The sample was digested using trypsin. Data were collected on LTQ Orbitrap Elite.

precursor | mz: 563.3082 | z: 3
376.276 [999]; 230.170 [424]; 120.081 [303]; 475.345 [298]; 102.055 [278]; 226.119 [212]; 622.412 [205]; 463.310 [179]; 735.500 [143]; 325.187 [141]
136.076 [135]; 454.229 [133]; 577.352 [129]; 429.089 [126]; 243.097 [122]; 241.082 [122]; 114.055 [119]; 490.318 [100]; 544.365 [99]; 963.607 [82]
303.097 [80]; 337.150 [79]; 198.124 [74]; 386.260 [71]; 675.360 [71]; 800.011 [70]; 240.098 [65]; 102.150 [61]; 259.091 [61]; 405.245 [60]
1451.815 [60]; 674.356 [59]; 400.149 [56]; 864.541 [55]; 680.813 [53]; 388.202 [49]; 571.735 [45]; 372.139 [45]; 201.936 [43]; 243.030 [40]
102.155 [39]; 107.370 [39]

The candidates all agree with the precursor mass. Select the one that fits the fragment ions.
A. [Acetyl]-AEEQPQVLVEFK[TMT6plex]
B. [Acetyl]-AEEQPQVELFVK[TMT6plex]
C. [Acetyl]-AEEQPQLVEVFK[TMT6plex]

[Acetyl]-AEEQPQVELFVK[TMT6plex], choice B.

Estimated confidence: very strong, 99%
Peak identities:
| m/z | ion |
|---|---|
| 102.055 | immonium E |
| 114.055 | b1 |
| 120.081 | immonium F |
| 198.124 | internal-QP-CO |
| 226.119 | internal-QP |
| 230.170 | whole tag |
| 241.082 | internal-EE-H2O |
| 243.097 | b2 |
| 259.091 | internal-EE |
| 325.187 | internal-PQV |
| 372.139 | b3 |
| 376.276 | y1 |
| 454.229 | internal-PQVE |
| 475.345 | y2 |
| 622.412 | y3 |
| 735.500 | y4 |
| 864.541 | y5 |
| 963.607 | y6 |